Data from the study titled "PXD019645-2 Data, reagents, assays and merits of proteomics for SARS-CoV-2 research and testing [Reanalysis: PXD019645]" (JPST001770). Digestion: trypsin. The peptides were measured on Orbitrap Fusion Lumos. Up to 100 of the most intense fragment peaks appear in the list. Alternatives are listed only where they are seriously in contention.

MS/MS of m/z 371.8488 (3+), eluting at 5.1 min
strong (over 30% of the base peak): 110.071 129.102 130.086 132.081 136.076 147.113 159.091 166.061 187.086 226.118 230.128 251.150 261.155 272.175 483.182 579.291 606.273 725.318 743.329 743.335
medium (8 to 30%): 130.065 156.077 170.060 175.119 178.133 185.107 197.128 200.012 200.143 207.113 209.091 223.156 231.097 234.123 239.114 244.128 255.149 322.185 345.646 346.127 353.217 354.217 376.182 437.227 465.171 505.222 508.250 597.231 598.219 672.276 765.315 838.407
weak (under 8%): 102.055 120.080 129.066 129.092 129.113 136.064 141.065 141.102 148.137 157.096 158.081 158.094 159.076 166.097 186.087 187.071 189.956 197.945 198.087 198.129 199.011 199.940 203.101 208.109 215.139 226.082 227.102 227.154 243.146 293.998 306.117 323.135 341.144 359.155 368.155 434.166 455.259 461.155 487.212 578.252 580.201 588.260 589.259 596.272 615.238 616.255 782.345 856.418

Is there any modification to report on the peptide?
No modification to report.

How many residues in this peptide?
Its length is 9 residues.

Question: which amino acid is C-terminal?
Lysine, i.e. K.

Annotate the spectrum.
147.113 y1 | 261.155 y2 | 376.182 y3 | 505.222 y4 | 606.273 y5 | 743.329 y6 | 856.418 y7 | 129.102 y1-H2O | 130.086 y1-NH3 | 243.146 y2-H2O | 244.128 y2-NH3 | 359.155 y3-NH3 | 487.212 y4-H2O | 588.260 y5-H2O | 725.318 y6-H2O | 838.407 y7-H2O | 230.128 a2 | 346.127 int TED | 368.155 int HTE | 437.227 int WIH | 483.182 int HTED | 102.055 immonium E | 110.071 immonium H | 159.091 immonium W

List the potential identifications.
AWIHTEDNK
ID confidence: 0.99

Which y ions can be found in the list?
y1, y2, y3, y4, y5, y6 and y7.

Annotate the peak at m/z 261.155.
m/z 261.155 is identified as y2, representing the last 2 residues (NK), charge 1+.

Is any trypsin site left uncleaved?
The peptide contains none.